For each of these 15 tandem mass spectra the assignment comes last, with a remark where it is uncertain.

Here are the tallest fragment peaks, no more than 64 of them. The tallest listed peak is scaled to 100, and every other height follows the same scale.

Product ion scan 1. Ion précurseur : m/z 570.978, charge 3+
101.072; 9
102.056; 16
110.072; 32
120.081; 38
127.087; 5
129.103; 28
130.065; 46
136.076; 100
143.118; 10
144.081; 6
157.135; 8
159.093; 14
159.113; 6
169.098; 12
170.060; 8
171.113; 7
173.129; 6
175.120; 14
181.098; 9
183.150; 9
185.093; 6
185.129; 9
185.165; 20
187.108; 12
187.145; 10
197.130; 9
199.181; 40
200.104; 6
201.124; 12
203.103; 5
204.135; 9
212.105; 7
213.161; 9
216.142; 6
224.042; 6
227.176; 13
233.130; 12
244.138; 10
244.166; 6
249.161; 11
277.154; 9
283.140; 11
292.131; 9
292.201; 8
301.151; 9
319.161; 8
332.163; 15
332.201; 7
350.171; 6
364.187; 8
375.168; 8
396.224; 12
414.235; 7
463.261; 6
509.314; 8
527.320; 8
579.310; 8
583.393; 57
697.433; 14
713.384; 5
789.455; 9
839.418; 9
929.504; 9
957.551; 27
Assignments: none made
Candidate: unknown
Observed mass: 1709.912 Da

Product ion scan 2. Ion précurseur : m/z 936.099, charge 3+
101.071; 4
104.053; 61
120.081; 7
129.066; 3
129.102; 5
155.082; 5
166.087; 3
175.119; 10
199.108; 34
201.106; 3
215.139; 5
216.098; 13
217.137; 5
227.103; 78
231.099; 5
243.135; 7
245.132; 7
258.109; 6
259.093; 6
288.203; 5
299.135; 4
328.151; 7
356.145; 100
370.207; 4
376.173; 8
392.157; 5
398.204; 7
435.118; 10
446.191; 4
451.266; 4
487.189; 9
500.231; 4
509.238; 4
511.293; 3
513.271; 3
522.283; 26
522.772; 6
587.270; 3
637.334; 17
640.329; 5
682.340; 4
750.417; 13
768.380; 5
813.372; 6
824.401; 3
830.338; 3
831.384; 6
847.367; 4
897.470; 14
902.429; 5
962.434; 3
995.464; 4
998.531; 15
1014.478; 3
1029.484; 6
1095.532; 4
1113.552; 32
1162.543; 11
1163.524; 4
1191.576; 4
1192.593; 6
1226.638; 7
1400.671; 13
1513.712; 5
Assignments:
175.119	y1
288.203	y2
451.266	y3
637.334	y5
750.417	y6
897.470	y7
998.531	y8
1113.552	y9
1226.638	y10
1513.712	y13
1029.484	y18++
216.098	b2
446.191	b4
847.367	b8
1095.532	y9-H2O
299.135	b3-H2O
830.338	b8-NH3
435.118	internal M(ox)DGD
101.071	imm Q
104.053	imm M
120.081	imm F
Candidate: TNTEMGNVQAVM(ox)DGDIDTFIDAYLR isolated at M+1, very high, 98%
Elemental formula: C118H185N31O44S2
Bonds covered: 14 of 24
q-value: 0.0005
Observed mass: 2805.275 Da (M+1 peak)
Stretches of unproven order: T1-N2, T3-E4, M5-N7, Q9-M12, D13-D15, D21-A22

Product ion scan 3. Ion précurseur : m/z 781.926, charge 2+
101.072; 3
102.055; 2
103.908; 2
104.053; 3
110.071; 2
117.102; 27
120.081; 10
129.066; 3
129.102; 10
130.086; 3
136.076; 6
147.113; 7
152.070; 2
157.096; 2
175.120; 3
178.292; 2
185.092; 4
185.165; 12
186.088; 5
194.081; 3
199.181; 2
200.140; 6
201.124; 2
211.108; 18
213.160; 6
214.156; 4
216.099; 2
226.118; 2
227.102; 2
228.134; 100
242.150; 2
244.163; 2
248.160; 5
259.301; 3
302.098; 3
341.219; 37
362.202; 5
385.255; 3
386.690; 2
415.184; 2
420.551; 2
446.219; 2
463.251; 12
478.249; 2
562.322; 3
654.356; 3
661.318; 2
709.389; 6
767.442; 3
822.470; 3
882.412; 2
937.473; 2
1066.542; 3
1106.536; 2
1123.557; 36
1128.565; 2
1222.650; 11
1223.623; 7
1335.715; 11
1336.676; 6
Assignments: none made
Candidate: no reliable match
Observed mass: 1561.837 Da

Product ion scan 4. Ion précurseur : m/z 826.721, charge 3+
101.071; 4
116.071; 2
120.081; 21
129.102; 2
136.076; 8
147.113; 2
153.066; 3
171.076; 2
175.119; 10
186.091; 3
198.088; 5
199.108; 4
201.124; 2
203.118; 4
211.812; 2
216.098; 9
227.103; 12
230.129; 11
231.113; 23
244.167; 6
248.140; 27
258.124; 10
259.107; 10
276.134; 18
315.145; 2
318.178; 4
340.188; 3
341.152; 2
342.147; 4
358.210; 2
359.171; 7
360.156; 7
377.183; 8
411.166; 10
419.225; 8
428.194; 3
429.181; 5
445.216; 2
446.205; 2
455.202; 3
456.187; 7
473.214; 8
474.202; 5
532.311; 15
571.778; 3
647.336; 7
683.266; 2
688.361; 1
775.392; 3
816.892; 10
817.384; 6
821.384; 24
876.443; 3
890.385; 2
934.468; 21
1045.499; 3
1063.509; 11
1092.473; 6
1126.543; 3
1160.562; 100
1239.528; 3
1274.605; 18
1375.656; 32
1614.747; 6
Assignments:
147.113	y1
244.167	y2
688.361	y7
775.392	y8
876.443	y9
1126.543	y11
1045.499	y19++
890.385	b8
1092.473	b10
1239.528	b11
129.102	y1-H2O
101.071	imm Q
120.081	imm F
136.076	imm Y
Candidate: TADTTR(me)DDMAFLSYTSGTTGQPK, very low, 15%; TADTTRD(me)DMAFLSYTSGTTGQPK, very low, 10%; TADTTRDD(me)MAFLSYTSGTTGQPK, very low, 10%
Observed mass: 2477.141 Da

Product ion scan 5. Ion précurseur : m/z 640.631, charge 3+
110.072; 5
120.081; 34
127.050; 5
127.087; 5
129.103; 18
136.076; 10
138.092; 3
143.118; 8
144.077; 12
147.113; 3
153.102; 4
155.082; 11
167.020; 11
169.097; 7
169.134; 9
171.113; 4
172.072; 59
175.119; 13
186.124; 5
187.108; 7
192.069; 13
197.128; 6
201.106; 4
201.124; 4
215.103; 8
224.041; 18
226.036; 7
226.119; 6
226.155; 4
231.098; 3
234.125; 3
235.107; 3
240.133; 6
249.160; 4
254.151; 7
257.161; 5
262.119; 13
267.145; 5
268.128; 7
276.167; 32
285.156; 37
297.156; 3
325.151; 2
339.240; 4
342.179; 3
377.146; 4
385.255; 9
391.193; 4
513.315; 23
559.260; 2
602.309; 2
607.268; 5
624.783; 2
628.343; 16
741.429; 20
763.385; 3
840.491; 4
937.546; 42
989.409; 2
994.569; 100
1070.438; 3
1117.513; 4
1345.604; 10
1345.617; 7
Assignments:
175.119	y1
276.167	y2
391.193	y3
607.268	y5
989.409	y9
1117.513	y10
559.260	y10++
624.783	y11++
1345.604	y12
215.103	b2
187.108	a2
120.081	imm F
Candidate: VDFNVPMKD(-h2o)GEVTDDTR, low, 55%; VDFNVPMKDGE(-h2o)VTDDTR, very low, 15%
Observed mass: 1918.871 Da

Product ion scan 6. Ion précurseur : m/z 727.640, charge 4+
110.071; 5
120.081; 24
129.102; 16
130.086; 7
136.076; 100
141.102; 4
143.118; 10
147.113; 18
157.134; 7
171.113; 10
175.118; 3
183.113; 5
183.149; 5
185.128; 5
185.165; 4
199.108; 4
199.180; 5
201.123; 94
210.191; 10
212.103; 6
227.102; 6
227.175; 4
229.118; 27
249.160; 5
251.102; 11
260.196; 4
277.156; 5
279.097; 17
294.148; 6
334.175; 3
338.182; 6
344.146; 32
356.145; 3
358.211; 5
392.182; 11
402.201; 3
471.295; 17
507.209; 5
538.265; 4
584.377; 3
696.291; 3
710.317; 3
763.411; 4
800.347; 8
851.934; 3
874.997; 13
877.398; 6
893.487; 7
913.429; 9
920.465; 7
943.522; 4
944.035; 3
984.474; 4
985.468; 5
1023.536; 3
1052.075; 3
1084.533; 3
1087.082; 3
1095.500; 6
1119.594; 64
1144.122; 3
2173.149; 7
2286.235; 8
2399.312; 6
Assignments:
147.113	y1
260.196	y2
471.295	y4
584.377	y5
874.997	y15++
943.522	y16++
2173.149	y19
1087.082	y19++
2286.235	y20
2399.312	y21
229.118	b2
344.146	b3
507.209	b4
920.465	b24+++
129.102	y1-H2O
130.086	y1-NH3
201.123	a2
157.134	internal IA-CO
185.128	internal IA
199.180	internal II-CO
212.103	internal PN
227.175	internal II
249.160	internal YI-CO
251.102	internal DY-CO
277.156	internal YI
279.097	internal DY
392.182	internal LDY
110.071	imm H
136.076	imm Y
Candidate: DLDYIIATDHPAEVREQLLELPNIK isolated at M+2, high, 90%
Elemental formula: C130H209N33O42
Bonds covered: 11 of 24
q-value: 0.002
Observed mass: 2906.531 Da (M+2 peak)
Stretches of unproven order: D1-L2, A7-D9, P11-E20, P22-N23

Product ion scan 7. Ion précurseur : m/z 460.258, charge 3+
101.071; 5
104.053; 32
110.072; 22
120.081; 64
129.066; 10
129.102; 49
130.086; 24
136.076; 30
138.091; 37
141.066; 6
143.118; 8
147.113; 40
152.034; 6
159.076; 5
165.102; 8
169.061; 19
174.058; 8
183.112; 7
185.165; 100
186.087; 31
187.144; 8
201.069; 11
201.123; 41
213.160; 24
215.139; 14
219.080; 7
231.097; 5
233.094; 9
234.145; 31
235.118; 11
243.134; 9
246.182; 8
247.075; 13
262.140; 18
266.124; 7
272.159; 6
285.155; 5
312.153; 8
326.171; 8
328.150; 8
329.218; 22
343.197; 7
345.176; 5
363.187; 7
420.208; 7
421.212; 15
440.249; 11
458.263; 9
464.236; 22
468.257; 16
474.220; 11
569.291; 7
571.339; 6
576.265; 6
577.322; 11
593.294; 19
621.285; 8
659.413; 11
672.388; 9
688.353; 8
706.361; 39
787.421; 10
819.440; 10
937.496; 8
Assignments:
147.113	y1
246.182	y2
659.413	y7
474.220	b4
621.285	b5
129.102	y1-H2O
130.086	y1-NH3
571.339	y6-NH3
577.322	y11-NH3++
328.150	b3-H2O
593.294	a5
272.159	internal SAL
343.197	internal ASAL
101.071	imm Q
110.072	imm H
120.081	imm F
Candidate: AHHQFVASALAVK, moderate, 75%
Observed mass: 1377.752 Da

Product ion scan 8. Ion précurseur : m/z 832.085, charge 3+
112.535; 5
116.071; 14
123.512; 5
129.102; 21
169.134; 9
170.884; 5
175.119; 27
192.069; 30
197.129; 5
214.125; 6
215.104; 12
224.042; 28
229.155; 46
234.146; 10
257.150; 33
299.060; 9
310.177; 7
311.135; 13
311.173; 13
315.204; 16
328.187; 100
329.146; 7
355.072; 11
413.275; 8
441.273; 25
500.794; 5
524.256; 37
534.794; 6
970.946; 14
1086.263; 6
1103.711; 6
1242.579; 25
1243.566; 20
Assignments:
175.119	y1
524.256	y4
1242.579	y10
970.946	y16++
257.150	b2
328.187	b3
441.273	b4
310.177	b3-H2O
229.155	a2
413.275	a4
169.134	internal PV-CO
197.129	internal PV
215.104	internal E(me)A
311.173	internal PVN
Candidate: IE(me)ALLPVNEQMPNESYKPHDR, low, 40%
Observed mass: 2493.233 Da

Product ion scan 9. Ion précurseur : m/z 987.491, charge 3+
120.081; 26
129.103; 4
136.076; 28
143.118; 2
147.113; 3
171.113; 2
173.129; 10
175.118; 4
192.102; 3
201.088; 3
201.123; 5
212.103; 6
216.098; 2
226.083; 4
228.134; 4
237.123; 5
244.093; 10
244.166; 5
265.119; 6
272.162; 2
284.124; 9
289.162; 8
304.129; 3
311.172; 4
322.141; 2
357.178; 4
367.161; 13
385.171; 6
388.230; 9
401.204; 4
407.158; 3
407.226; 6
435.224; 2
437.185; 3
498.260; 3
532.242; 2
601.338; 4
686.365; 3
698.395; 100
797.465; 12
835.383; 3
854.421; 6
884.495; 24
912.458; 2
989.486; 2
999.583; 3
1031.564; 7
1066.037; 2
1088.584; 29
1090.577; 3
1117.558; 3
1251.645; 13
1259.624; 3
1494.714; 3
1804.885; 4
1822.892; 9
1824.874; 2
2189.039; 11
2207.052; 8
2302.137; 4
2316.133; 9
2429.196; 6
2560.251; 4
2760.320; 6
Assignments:
147.113	y1
999.583	y11
2560.251	y25
2760.320	y27
201.123	b2
272.162	b3
401.204	b4
129.103	y1-H2O
173.129	a2
244.166	a3
120.081	imm F
Candidate: TVAEM(ox)IDAFADARDDQN(-nh3)VGVIVLAGAGDK, very low, 20%; TVAEM(ox)IDAFADARDDQ(-nh3)NVGVIVLAGAGDK, very low, 10%
Observed mass: 2959.451 Da

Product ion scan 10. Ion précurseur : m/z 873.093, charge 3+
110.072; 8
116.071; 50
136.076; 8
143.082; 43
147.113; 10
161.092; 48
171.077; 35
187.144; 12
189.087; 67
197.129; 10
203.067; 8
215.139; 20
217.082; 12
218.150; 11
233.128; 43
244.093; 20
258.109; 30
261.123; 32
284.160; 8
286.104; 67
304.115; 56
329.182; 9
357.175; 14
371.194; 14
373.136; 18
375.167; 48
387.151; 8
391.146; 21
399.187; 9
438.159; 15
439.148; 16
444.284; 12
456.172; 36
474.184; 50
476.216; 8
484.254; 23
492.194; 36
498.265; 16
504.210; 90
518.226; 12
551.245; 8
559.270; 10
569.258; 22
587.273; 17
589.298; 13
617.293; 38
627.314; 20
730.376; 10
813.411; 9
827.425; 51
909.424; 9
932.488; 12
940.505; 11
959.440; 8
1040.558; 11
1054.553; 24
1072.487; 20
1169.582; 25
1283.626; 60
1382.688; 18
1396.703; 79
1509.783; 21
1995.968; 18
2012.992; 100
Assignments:
147.113	y1
218.150	y2
484.254	y4
627.314	y5
827.425	y7
940.505	y8
1054.553	y9
1169.582	y10
1283.626	y11
1396.703	y12
1509.783	y13
2012.992	y17
189.087	b2
391.146	b4
492.194	b5
329.182	y3-H2O
1995.968	y17-NH3
171.077	b2-H2O
258.109	b3-H2O
373.136	b4-H2O
474.184	b5-H2O
587.273	b6-H2O
161.092	a2
187.144	internal TI-CO
197.129	internal TI-H2O
203.067	internal SD
215.139	internal TI
217.082	internal DT
233.128	internal PY-CO
244.093	internal NE
261.123	internal PY
286.104	internal TSD-H2O
304.115	internal TSD
357.175	internal NEI
375.167	internal PYN
504.210	internal PYNE
617.293	internal PYNEI
730.376	internal PYNEIL
110.072	imm H
136.076	imm Y
Candidate: STSDTIPYNEILNDNISLE(me)HEAK, moderate, 65%; STSDTIPYNEILNDNISLEHE(me)AK, very low, 25%
Observed mass: 2616.257 Da

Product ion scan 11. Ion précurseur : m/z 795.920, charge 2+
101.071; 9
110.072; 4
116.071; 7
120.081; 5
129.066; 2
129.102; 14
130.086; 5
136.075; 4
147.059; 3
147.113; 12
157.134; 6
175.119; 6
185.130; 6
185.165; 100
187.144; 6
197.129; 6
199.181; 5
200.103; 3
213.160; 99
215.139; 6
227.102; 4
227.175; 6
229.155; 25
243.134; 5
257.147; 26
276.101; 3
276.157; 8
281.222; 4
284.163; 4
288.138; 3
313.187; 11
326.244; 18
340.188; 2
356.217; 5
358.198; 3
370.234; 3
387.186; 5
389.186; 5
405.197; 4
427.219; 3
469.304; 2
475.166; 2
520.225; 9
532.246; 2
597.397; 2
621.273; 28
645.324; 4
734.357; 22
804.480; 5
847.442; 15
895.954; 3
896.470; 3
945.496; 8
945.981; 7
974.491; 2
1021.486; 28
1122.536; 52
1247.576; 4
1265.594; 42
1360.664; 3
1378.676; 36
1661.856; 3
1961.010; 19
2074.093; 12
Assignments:
147.113	y1
276.157	y2
405.197	y3
520.225	y4
621.273	y5
734.357	y6
847.442	y7
1021.486	y8
1122.536	y9
1265.594	y10
1378.676	y11
213.160	b2
326.244	b3
469.304	b4
129.102	y1-H2O
130.086	y1-NH3
387.186	y3-H2O
1247.576	y10-H2O
1360.664	y11-H2O
185.165	a2
187.144	internal LT-CO
197.129	internal LT-H2O
199.181	internal II-CO
215.139	internal LT
227.175	internal II
229.155	internal IE[+14.0157]-CO
257.147	internal IE[+14.0157]
276.101	internal TC[+71.0371]
288.138	internal C[+71.0371]L
340.188	internal IE[+14.0157]T-H2O
358.198	internal IE[+14.0157]T
370.234	internal IIE[+14.0157]
389.186	internal TC[+71.0371]L
475.166	internal TDEE
532.246	internal IE[+14.0157]TC[+71.0371]
Candidate: VIIE[+14.0157]TC[+71.0371]LLTDEEK, low, 40%
Observed mass: 1589.825 Da

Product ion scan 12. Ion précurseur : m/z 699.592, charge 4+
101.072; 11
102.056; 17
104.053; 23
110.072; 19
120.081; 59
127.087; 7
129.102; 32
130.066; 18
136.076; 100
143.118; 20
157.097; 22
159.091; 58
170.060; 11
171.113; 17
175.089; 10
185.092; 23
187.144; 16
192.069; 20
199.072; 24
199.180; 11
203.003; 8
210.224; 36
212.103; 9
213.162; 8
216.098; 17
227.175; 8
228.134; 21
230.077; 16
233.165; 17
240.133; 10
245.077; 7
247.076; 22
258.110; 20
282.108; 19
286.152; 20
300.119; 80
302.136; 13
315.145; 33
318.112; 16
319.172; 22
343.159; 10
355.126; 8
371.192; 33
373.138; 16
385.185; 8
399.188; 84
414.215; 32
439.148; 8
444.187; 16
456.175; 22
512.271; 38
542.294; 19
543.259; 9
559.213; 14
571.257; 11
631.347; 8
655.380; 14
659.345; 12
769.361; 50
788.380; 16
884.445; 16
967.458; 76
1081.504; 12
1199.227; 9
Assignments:
319.172	y3
571.257	y5
769.361	y7
385.185	y7++
967.458	y9
1081.504	y10
228.134	b2
542.294	b5
655.380	b6
884.445	b8
101.072	imm Q
104.053	imm M
110.072	imm H
Candidate: VQTNVLNDVIMDAVAMNPTPTHN(deam)GSR, high, 90%
Elemental formula: C116H191N35O41S2
Bonds covered: 9 of 25
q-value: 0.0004
Observed mass: 2794.339 Da
Stretches of unproven order: V1-Q2, T3-V5, N7-D8, V9-M16, P18-T19, P20-T21, H22-N23, G24-R26

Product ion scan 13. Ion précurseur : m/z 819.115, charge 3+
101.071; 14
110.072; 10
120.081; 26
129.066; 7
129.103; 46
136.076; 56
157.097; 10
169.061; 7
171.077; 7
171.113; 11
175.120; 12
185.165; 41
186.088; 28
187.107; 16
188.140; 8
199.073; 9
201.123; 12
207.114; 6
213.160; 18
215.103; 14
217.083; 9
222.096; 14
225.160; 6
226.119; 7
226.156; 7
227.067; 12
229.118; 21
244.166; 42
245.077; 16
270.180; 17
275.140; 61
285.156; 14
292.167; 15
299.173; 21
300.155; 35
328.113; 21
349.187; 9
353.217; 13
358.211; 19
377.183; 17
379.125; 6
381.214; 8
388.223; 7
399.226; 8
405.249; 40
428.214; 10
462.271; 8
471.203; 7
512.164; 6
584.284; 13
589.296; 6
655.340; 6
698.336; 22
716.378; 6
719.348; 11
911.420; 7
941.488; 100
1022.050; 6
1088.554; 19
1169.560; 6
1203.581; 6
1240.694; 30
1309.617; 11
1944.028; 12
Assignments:
175.120	y1
1240.694	y10
1944.028	y16
1022.050	y17++
229.118	b2
300.155	b3
201.123	a2
101.071	imm Q
110.072	imm H
Candidate: IDAIVISTQHHPE(me)ITLEQIQR, very low, 25%; IDAIVISTQHHPEITLE(me)QIQR, very low, 10%
Observed mass: 2454.323 Da

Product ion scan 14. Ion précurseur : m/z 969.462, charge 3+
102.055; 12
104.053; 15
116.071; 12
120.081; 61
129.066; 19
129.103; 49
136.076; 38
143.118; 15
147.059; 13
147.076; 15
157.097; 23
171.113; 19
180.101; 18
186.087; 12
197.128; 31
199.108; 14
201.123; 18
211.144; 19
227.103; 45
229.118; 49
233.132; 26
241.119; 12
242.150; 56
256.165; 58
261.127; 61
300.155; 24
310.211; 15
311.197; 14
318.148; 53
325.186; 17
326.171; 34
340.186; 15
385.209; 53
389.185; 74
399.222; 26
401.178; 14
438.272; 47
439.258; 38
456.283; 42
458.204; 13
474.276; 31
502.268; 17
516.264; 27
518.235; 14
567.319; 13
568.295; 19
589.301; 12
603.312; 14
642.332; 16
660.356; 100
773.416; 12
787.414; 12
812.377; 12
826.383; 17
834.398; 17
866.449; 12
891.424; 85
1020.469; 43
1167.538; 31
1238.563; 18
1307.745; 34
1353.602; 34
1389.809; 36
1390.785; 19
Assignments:
660.356	y6
834.398	y7
891.424	y8
1020.469	y9
1167.538	y10
1238.563	y11
1353.602	y12
157.097	b2
256.165	b3
385.209	b4
129.103	a2
300.155	internal IDA
326.171	internal EVP
340.186	internal VPE[+14.0157]
439.258	internal VPE[+14.0157]V
102.055	imm E
104.053	imm M
120.081	imm F
Candidate: GVVEVPE[+14.0157]VLEEDMIDAFEGC[+71.0371]PTDSIK, very low, 10%; GVVEVPEVLE[+14.0157]EDMIDAFEGC[+71.0371]PTDSIK, very low, 10%; GVVEVPEVLEE[+14.0157]DMIDAFEGC[+71.0371]PTDSIK, very low, 10%; GVVEVPEVLEED[+14.0157]MIDAFEGC[+71.0371]PTDSIK, very low, 5%
Observed mass: 2905.364 Da

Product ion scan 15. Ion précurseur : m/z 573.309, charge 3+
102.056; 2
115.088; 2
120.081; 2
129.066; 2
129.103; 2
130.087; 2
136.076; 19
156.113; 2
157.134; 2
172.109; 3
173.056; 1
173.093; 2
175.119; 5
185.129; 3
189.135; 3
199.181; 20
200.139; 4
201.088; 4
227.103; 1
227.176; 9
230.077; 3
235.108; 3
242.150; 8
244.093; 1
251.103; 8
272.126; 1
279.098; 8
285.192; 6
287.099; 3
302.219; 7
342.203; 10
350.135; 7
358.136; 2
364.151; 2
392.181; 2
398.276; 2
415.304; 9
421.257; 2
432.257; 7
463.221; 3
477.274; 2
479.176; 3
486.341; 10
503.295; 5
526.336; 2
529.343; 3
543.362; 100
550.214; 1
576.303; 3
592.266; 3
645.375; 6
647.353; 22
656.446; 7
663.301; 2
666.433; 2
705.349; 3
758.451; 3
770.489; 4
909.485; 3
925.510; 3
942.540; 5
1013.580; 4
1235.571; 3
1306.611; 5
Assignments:
189.135	y1
302.219	y2
415.304	y3
486.341	y4
543.362	y5
656.446	y6
770.489	y7
942.540	y9
1013.580	y10
227.176	b2
342.203	b3
576.303	b5
705.349	b6
172.109	y1-NH3
285.192	y2-NH3
398.276	y3-NH3
526.336	y5-NH3
925.510	y9-NH3
199.181	a2
129.066	internal AG
157.134	internal AL-CO
173.056	internal GD
173.093	internal AE-CO
185.129	internal AL
201.088	internal AE
230.077	internal DN
235.108	internal YA
242.150	internal IGA
244.093	internal AGD
251.103	internal DY-CO
272.126	internal AEA
279.098	internal DY
287.099	internal GDN
350.135	internal DYA
358.136	internal AGDN
364.151	internal YAE
392.181	internal LDY
463.221	internal LDYA
479.176	internal DYAE
102.056	imm E
136.076	imm Y
Candidate: LLDYAEAGDNIGALLR(me), high, 90%
Elemental formula: C76H124N20O25
Bonds covered: 12 of 15
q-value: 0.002
Observed mass: 1716.905 Da
Stretches of unproven order: Y4-A5, G8-D9

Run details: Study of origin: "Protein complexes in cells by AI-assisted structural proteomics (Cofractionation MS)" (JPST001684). The specimen is from Bacillus subtilis subsp. subtilis str. 168. Cleaved with trypsin. Which instrument? Q Exactive.